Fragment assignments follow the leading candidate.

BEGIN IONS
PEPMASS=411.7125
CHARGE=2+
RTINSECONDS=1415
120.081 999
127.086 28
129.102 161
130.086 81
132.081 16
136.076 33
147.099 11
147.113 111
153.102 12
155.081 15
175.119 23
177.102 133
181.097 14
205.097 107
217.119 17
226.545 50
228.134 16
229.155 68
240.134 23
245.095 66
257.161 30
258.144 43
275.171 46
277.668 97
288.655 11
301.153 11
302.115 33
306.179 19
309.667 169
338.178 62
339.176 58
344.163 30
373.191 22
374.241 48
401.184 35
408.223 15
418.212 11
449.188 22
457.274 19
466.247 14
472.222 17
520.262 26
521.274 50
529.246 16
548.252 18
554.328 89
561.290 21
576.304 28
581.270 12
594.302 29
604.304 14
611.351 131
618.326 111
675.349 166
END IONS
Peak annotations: 120.081 is immonium F; 127.086 is internal GP-CO; 129.102 is y1-H2O; 130.086 is y1-NH3; 147.113 is y1; 155.081 is internal GP; 177.102 is a2; 205.097 is b2; 228.134 is internal VQ; 245.095 is internal PM[Oxidation]; 257.161 is y2-H2O; 258.144 is y2-NH3; 275.171 is y2; 277.668 is y5-CH4SO(2+); 301.153 is y5-NH3(2+); 302.115 is internal GPM[Oxidation]; 306.179 is y6-CH4SO(2+); 309.667 is y5(2+); 338.178 is y6(2+); 344.163 is internal PM[Oxidation]V; 374.241 is y3; 401.184 is internal GPM[Oxidation]V; 449.188 is b4; 457.274 is y4-CH4SO; 472.222 is internal PM[Oxidation]VQ; 521.274 is y4; 548.252 is b5; 554.328 is y5-CH4SO; 611.351 is y6-CH4SO; 618.326 is y5; 675.349 is y6
Plausible peptides: {"FGPM[Oxidation]VQK": "99%"}
Modifications: oxidation on M4 | Monoisotopic mass: 821.4106 Da | From protein: FprA family A-type flavoprotein (CBS1_09745, A0ABX5QU41) | Position in protein: 202-208 | Neutral mass: 821.410 Da | Order not fixed by the main ion series: none

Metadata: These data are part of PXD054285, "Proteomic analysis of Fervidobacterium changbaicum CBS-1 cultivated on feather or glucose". Species: Fervidobacterium changbaicum. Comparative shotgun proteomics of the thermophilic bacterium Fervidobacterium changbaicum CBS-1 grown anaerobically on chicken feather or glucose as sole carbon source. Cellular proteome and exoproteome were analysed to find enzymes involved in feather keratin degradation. Sample details: strain: CBS-1; genome: CP026721. The digest was prepared with trypsin. The mass spectrometer was Orbitrap Exploris 480.